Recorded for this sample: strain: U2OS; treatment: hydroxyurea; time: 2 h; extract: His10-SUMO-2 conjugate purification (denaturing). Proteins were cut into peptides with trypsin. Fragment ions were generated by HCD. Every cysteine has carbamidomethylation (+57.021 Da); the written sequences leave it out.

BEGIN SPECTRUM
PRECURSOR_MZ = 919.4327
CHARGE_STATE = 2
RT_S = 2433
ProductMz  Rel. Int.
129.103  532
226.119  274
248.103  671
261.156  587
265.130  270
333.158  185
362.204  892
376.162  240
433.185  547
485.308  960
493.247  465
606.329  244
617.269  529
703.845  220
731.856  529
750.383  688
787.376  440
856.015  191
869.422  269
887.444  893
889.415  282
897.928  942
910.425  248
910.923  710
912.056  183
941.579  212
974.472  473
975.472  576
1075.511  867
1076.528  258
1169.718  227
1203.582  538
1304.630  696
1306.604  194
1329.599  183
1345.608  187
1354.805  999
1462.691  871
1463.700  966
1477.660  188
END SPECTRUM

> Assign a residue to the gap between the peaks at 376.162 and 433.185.
The interval measures 57.023 and matches glycine (G), residue mass 57.021.

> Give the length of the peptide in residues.
Residue count: 17.

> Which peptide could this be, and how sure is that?
#1 (carb)-GFQGTTQTSHGSLMTNK: almost certain

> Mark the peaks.
mz,ion
129.103,y1-H2O
248.103,b2
261.156,y2
333.158,int. FQG
362.204,y3
376.162,b3
433.185,b4
493.247,y4
606.329,y5
617.269,b6-H2O
731.856,y14(2+)
750.383,y7
787.376,y15-NH3(2+)
869.422,y16(2+)
887.444,y8
910.425,parent-H2O(2+)
910.923,parent-NH3(2+)
974.472,y9
975.472,y9 iso1
1075.511,y10
1203.582,y11
1304.630,y12
1345.608,b13
1462.691,y14
1463.700,y14 iso1

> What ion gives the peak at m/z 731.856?
m/z 731.856 = y14(2+); the last 14 residues (GTTQTSHGSLMTNK), charge 2+.

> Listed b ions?
b2, b3, b4 and b13.

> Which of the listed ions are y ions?
y2, y3, y4, y5, y7, y8, y9, y10, y11, y12, y14 and y16.